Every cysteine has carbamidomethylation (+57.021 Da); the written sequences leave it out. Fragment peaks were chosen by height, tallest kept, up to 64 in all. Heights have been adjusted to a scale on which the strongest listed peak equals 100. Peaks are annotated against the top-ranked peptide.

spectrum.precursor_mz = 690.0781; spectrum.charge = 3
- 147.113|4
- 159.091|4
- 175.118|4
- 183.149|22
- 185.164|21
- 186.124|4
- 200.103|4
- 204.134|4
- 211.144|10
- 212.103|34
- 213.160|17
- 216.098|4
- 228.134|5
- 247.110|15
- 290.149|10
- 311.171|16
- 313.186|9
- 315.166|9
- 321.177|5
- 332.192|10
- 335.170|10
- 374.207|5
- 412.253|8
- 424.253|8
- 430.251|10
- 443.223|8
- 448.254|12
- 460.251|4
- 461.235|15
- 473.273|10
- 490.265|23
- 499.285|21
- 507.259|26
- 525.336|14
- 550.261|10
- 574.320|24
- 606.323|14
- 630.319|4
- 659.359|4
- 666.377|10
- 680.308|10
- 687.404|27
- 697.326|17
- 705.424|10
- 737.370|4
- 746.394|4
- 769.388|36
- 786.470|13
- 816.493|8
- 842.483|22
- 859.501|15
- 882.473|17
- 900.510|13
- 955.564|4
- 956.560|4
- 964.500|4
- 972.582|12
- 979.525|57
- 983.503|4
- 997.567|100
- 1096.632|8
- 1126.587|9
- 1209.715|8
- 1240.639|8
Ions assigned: 147.113 y1 +K, 204.134 y2 +G, 332.192 y3 +Q, 461.235 y4 +E, 574.320 y5 +L, 687.404 y6 +L, 786.470 y7 +V, 900.510 y8 +N, 997.567 y9 +P, 499.285 y9++, 1096.632 y10 +V, 1209.715 y11 +I, 213.160 b2 +LV, 412.253 b4 +AQ, 525.336 b5 +L, 859.501 b7 +YK[+43.0058], 430.251 b7++, 972.582 b8 +I, 186.124 y2-H2O, 315.166 y3-NH3, 443.223 y4-H2O, 842.483 b7-NH3, 955.564 b8-NH3, 185.164 a2, 200.103 AQ internal, 212.103 PN internal, 311.171 VPN internal, 313.186 AQL internal, 335.170 YK[+43.0058] internal, 424.253 IVPN internal, 448.254 LYK[+43.0058] internal, 666.377 PNVLLE internal, 956.560 b8-NH3 13C
Peptide call: LVAQLYK[+43.0058]IVPNVLLEQGK
Confidence: 70%
Other contenders: [+43.0058]-LVAQLYKIVPNVLLEQGK, probability 25%
The fragments leave the site open.
From protein: Citrate synthase, mitochondrial (CS, O75390); Protein's organism: Homo sapiens; Neutral mass: 2067.212 Da

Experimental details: The sample material stems from Homo sapiens. Sample details: strain: LoVo. Protease: trypsin. Fragmentation method: HCD.